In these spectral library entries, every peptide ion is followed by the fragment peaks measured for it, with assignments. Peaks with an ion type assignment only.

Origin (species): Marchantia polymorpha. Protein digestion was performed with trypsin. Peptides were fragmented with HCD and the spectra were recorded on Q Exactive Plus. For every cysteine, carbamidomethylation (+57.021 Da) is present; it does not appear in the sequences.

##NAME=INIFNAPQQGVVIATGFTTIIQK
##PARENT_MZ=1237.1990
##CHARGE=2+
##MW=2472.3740
120.080 : 0.09 <immonium F>
129.102 : 0.05 <y1-H2O>
226.118 : 0.28 <internal PQ>
228.133 : 0.51 <b2>
257.158 : 0.06 <y2-H2O>
258.144 : 0.11 <y2-NH3>
262.118 : 0.06 <internal FN>
275.170 : 0.13 <y2>
333.151 : 0.10 <internal FNA>
341.215 : 0.37 <b3>
354.176 : 0.18 <internal PQQ>
375.201 : 0.15 <internal NIF>
388.253 : 0.27 <y3>
411.195 : 0.07 <internal NAPQ>
446.235 : 0.11 <internal IFNA>
510.264 : 0.15 <internal PQQGV>
585.299 : 0.15 <b5-NH3>
602.394 : 0.09 <y5>
609.330 : 0.14 <internal PQQGVV>
645.372 : 0.09 <a6>
656.335 : 0.31 <b6-NH3>
673.362 : 0.56 <b6>
703.431 : 0.14 <y6>
892.010 : 0.06 <y17-H2O^2>
892.503 : 0.07 <y17-NH3^2>
901.009 : 0.32 <y17^2>
907.509 : 0.19 <y8>
936.522 : 0.15 <y18^2>
1008.559 : 0.26 <y9>
1079.602 : 0.44 <y10>
1182.605 : 0.08 <b11>
1192.704 : 0.37 <y11>
1291.757 : 0.37 <y12>
1390.842 : 0.08 <y13>
1447.856 : 0.35 <y14>
1558.874 : 0.07 <y15-NH3>
1801.010 : 1.00 <y17>
1872.015 : 0.14 <b18>
//
Certainty: 0.99